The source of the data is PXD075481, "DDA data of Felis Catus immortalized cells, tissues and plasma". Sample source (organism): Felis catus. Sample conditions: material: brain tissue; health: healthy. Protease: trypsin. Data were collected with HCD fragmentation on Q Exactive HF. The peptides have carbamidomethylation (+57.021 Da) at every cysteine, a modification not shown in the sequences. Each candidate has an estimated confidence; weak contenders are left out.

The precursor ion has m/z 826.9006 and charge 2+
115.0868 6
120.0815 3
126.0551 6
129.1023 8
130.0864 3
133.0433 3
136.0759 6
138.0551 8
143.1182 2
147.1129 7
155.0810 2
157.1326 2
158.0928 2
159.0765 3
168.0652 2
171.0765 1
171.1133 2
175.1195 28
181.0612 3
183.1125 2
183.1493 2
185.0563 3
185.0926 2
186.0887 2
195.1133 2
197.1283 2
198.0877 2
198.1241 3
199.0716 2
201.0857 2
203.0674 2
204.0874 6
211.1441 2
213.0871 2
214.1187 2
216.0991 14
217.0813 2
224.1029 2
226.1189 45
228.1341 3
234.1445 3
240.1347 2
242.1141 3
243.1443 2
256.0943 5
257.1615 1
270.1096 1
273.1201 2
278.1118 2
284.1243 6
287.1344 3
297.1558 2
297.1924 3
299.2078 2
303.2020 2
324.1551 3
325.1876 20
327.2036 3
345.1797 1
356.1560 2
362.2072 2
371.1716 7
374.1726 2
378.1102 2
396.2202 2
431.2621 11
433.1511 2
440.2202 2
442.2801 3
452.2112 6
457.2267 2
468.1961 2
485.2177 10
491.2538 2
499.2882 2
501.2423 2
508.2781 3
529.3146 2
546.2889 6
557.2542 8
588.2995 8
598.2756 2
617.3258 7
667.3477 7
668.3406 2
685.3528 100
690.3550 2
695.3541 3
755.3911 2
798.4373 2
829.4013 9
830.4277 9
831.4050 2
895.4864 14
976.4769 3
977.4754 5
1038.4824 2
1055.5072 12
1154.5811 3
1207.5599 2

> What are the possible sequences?
1) DSAPQVCPIPPEQSK [99%]

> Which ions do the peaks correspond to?
y1-H2O	129.1023
y1-NH3	130.0864
C(cam) immonium	133.0433
y1	147.1129
b2-H2O	185.0563
b2	203.0674
y2	234.1445
b3-H2O	256.0943
int. APQ	297.1558
int. PPE	324.1551
int. PQV	325.1876
y3-NH3	345.1797
y3	362.2072
int. PPEQ	452.2112
int. PQVC	485.2177
y4	491.2538
y5	588.2995
b6	598.2756
y6-H2O	667.3477
y6	685.3528
y12²⁺	690.3550
int. PQVCPI	695.3541
y7	798.4373
y8	895.4864
y9-NH3	1038.4824
y9	1055.5072
y10	1154.5811

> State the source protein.
non-specific serine/threonine protein kinase (CDC42BPB, A0ABI7X6C2), residues 1070 to 1084.